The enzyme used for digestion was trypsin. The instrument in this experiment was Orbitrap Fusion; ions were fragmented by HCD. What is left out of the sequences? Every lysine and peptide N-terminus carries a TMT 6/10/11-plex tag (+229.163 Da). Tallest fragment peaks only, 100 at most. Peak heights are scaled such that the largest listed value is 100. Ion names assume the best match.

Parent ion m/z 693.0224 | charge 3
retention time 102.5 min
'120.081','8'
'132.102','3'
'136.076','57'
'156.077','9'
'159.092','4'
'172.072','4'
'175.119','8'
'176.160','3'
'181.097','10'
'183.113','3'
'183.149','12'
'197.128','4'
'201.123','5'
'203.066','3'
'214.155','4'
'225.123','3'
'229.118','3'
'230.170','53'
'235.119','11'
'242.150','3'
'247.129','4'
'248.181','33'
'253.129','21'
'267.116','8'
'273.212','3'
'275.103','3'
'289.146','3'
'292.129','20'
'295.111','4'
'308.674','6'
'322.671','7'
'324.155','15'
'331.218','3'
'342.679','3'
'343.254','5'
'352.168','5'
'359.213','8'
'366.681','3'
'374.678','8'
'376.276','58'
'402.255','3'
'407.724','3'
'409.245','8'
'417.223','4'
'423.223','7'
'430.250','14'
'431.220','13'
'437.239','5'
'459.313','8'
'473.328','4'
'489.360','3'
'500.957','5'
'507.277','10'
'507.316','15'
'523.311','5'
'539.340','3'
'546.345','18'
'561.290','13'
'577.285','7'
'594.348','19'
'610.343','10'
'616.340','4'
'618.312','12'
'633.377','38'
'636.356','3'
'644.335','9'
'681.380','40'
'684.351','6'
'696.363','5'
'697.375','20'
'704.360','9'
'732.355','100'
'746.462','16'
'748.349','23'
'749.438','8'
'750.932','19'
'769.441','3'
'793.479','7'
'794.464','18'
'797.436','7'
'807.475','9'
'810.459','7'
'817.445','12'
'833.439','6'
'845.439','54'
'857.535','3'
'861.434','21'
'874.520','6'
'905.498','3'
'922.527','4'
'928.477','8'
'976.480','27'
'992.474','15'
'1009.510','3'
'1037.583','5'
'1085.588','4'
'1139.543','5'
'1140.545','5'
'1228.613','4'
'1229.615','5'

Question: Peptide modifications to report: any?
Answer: Yes, it carries oxidation on M7.

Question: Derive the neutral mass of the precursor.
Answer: 2076.045 Da, where the mass equals 3 times (m/z − 1.00728).

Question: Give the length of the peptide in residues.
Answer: Length: 14 residues.

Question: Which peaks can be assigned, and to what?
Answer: y1 376.276, y2 507.316, y3 594.348, y4 681.380, y5 794.464, y6 922.527, y7 1085.588, b1 359.213, b2 430.250, b3 561.290, b4 618.312, b5 732.355, b6 845.439, b7 992.474, y6-NH3 905.498, b7-CH4SO 928.477, a1 331.218, a2 402.255, a5 704.360, a6 817.445, imm Y 136.076, intact tag 230.170

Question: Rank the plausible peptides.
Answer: EAMGNIM[Oxidation]YQLSSMK (98%)